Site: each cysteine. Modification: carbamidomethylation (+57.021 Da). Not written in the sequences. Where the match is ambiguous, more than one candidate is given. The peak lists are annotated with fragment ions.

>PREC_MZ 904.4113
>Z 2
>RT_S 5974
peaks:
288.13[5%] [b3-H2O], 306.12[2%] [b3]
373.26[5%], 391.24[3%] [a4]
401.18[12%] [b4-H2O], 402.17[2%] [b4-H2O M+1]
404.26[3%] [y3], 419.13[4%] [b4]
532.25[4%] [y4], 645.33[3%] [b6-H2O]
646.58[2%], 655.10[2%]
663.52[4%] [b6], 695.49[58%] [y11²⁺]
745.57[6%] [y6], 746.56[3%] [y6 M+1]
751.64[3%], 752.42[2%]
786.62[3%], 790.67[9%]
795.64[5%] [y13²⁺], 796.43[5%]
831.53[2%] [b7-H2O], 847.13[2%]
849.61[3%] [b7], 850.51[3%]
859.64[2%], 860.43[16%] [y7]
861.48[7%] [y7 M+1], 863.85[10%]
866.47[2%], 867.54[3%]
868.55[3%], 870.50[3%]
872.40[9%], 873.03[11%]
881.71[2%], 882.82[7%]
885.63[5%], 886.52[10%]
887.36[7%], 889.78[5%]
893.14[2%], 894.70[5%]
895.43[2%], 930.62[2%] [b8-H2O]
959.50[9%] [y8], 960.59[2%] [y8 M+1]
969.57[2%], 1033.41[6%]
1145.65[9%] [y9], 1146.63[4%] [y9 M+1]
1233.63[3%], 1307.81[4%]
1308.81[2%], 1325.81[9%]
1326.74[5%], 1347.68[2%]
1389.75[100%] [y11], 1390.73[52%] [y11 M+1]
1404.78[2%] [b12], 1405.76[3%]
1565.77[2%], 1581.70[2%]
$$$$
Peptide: AM(ox)SIPM(ox)WVDNVQCPK
Certainty: 0.99
Alternatives: none in contention
Modified residues: oxidation on M2 and oxidation on M6; Chemical formula: C77H122N20O24S3; Theoretical neutral mass: 1806.8103 Da; Precursor mass error: -1.2 ppm; Backbone bonds with an ion: 9 of 14; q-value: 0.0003; Species: Homo sapiens; Precursor neutral mass: 1806.808 Da

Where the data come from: The sample was taken from Homo sapiens. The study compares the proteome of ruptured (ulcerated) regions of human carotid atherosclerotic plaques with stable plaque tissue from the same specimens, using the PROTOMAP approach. Sample details: material: carotid atherosclerotic plaque tissue; clinical group: carotid atherosclerosis; method: SDS-PAGE in-gel tryptic digest, label-free LC-MS/MS; fraction: gel band 3. Protease for the digest: trypsin. The spectra were recorded with CID fragmentation. Fragments were measured at unit resolution, so match them within 0.5 m/z.